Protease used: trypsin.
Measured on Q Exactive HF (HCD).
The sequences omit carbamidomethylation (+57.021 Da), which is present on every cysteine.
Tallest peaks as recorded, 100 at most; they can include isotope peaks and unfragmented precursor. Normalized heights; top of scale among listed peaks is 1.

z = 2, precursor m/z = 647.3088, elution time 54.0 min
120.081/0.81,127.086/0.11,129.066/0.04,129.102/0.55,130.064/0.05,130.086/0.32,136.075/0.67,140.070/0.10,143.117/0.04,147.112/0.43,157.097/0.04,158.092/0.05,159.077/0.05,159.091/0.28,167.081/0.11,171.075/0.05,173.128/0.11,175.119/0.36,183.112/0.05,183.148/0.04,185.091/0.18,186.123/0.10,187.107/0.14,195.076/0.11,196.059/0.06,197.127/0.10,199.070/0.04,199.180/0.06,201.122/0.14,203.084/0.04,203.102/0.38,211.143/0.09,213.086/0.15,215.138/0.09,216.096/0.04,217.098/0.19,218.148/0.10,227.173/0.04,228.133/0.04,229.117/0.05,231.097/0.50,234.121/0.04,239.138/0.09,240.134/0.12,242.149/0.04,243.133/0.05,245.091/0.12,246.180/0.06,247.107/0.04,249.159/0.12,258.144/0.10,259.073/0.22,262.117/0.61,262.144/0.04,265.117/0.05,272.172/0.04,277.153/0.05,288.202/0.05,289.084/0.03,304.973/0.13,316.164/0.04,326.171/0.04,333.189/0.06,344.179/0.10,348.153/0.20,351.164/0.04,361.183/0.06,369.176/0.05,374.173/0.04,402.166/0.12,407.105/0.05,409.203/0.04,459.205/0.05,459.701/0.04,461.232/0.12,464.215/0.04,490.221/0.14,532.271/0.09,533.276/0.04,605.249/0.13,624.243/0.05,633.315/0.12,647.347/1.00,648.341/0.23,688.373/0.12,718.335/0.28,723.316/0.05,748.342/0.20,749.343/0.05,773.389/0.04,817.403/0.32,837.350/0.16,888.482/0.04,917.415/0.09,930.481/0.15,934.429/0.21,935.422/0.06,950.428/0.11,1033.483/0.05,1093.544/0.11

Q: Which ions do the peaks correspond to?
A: 147.112 [y1]; 218.148 [y2]; 464.215 [y4]; 624.243 [y5]; 723.316 [y6]; 837.350 [y7]; 950.428 [y8]; 532.271 [y9 2+]; 231.097 [b2]; 344.179 [b3]; 129.102 [y1-H2O]; 130.086 [y1-NH3]; 201.122 [y2-NH3]; 213.086 [b2-H2O]; 326.171 [b3-H2O]; 203.102 [a2]; 407.105 [internal CMD]

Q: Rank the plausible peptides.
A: TELLNVCMDAK (confidence 99%)

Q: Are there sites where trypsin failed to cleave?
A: Zero missed sites.

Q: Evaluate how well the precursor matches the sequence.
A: Using the theoretical m/z of 647.3125, one obtains an error of -5.7 ppm.

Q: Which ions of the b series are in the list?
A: b2 and b3.

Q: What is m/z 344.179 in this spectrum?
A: It is b3 at m/z 344.179: the first 3 residues (TEL), charge 1+.